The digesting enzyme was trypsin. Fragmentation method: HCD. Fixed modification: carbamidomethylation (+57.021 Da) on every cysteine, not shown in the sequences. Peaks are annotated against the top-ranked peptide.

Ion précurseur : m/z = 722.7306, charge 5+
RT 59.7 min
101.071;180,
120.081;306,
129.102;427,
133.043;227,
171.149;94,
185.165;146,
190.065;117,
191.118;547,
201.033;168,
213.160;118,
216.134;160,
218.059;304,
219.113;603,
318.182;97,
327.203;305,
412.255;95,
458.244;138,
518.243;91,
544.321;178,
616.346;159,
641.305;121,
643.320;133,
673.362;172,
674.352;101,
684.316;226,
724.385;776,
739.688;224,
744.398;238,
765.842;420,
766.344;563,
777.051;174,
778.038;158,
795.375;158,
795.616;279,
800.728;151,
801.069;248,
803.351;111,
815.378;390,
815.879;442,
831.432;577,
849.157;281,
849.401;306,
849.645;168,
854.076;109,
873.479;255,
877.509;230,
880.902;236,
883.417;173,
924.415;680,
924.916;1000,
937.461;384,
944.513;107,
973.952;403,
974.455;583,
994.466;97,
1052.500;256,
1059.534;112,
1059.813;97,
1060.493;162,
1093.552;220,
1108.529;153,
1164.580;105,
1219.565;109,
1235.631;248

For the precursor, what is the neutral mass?
That works out to 3608.617 Da: (m/z − 1.00728) × 5.

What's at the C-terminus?
Arginine, R.

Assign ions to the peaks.
544.321: y4, 673.362: y5 +E, 744.398: y6 +A, 831.432: y7 +S, 944.513: y8 +I, 1059.534: y9 +D, 1219.565: y10 +C, 994.466: y17++, 1108.529: y19++ +LD, 777.051: y20+++ +L, 800.728: y21+++ +A, 854.076: y22+++ +C, 1059.813: y27+++, 218.059: b2 +GC, 643.320: b6, 803.351: b7 +C, 190.065: a2, 101.071: immonium Q, 133.043: immonium C(cam), 801.069: y21+++ isotope

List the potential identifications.
GCSKPLCCSCALLDSSHSELKCDISAEIQQR (secure)

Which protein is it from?
Protein PML (PML, P29590), residues 206 to 236.